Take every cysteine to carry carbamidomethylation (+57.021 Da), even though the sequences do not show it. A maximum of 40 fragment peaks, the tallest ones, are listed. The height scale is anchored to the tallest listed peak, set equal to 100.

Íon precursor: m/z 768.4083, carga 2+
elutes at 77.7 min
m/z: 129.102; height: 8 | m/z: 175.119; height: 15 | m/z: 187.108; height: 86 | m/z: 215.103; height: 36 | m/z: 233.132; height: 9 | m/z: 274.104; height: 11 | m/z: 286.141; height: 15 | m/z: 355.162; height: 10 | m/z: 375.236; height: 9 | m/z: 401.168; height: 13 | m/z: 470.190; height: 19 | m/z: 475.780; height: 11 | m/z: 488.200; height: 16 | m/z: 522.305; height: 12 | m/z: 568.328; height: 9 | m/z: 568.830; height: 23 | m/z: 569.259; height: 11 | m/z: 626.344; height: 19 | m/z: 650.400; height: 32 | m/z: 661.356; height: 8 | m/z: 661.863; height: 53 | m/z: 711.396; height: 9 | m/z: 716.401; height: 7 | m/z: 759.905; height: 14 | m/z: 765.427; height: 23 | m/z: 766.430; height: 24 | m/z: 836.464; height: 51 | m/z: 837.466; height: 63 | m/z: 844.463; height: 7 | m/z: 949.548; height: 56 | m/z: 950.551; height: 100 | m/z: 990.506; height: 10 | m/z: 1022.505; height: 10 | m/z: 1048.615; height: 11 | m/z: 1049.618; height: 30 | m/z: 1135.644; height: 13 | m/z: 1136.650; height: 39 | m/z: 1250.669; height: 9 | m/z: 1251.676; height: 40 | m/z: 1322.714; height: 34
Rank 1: DVADSVLADKFSLR
Confidence: 0.99
PTMs: none
Formula: C67H110N18O23
Calculated mass: 1534.7991 Da
Precursor mass error: +1.9 ppm
Bonds covered: 11 of 13
Source protein: PsbP domain-containing protein 5 (KIW84_050957, A0A9D5AFB2)
Residues: 354-367
Neutral mass: 1534.802 Da
Order not fixed by the main ion series: D1-V2, S12-L13
Matched peaks:
* 175.119 = y1
* 187.108 = a2
* 215.103 = b2
* 274.104 = int ADS
* 286.141 = b3
* 375.236 = y3
* 401.168 = b4
* 470.190 = b5-H2O
* 488.200 = b5
* 522.305 = y4
* 568.328 = y10++
* 569.259 = b6-H2O
* 650.400 = y5
* 661.356 = y12++
* 765.427 = y6
* 836.464 = y7
* 949.548 = y8
* 1048.615 = y9
* 1135.644 = y10
* 1250.669 = y11

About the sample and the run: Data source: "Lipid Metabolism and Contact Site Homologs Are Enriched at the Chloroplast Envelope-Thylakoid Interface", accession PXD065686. Sampled organism(s): Lathyrus oleraceus. Sample conditions: material: chloroplast membrane fraction; extract: sucrose gradient membrane fraction, in-gel tryptic digest. The sample was digested using trypsin. Acquired on Orbitrap Eclipse.